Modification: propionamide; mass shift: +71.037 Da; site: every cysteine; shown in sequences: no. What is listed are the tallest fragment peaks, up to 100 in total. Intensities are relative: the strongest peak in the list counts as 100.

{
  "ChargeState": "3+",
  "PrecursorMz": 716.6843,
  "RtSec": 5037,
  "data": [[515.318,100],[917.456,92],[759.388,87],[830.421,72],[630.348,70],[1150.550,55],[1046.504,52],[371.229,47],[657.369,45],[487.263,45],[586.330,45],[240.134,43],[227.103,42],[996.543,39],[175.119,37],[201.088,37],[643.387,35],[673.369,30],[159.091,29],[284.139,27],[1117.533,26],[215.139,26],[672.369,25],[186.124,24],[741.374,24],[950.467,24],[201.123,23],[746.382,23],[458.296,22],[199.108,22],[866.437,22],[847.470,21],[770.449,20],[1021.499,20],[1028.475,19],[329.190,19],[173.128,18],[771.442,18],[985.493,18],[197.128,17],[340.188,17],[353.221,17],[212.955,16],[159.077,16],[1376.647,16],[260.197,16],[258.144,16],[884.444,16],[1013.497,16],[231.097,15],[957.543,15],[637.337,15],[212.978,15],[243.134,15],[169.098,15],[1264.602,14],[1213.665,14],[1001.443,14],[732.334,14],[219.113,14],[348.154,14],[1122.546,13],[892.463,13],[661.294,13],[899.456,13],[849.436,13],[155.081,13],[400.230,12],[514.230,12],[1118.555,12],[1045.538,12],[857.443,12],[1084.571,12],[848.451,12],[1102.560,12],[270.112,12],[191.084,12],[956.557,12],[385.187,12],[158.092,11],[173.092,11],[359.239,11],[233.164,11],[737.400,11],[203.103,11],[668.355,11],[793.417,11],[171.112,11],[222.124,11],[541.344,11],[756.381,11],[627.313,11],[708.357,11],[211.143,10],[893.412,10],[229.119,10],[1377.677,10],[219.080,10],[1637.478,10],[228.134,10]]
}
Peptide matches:
  EKLPWTEFAESAEDGPTIK	0.90
Mods: none
Error: -5.2 ppm
Explained intensity: 39%
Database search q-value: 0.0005
Protein: Beta-ureidopropionase 1 (UPB1, A0A3Q1MFR9)
Position in protein: 131-149
Taxon: Bos taurus
Residues whose order the peaks leave open: E1-K2, P4-E7, P16-T17, I18-K19
Fragment ions: 159.091 is Imm-W; 240.134 is b2-H2O; 258.144 is b2; 260.197 is y2; 348.154 is internal EFA; 353.221 is b3-H2O; 371.229 is b3; 385.187 is internal PWT; 458.296 is y4; 514.230 is internal PWTE; 515.318 is y5; 630.348 is y6; 637.337 is b5-NH3; 661.294 is internal PWTEF; 732.334 is internal PWTEFA; 737.400 is b6-H2O; 741.374 is y7-H2O; 759.388 is y7; 830.421 is y8; 866.437 is b7-H2O; 884.444 is b7; 917.456 is y9; 1046.504 is y10; 1102.560 is b9; 1117.533 is y11; 1264.602 is y12
Another precursor seems to contribute: RAFLEEFGAEPELAVSAPGR, charge 3, m/z 716.03; its peaks: 175.119 is y1; 329.190 is y3; 400.230 is y4; 487.263 is y5; 586.330 is y6; 657.369 is y7; 746.382 is b6; 770.449 is y8; 950.467 is b8; 996.543 is y10; 1150.550 is b10; 1376.647 is b12

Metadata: The sample under study is from Bos taurus. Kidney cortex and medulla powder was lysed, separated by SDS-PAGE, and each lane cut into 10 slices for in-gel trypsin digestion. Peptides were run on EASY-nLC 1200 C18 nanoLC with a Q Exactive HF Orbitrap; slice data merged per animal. The sample: strain: German Holstein; material: kidney cortex and medulla; medium: total mixed ration, 15% crude protein. Proteolysis: trypsin. MS instrument: Q Exactive HF.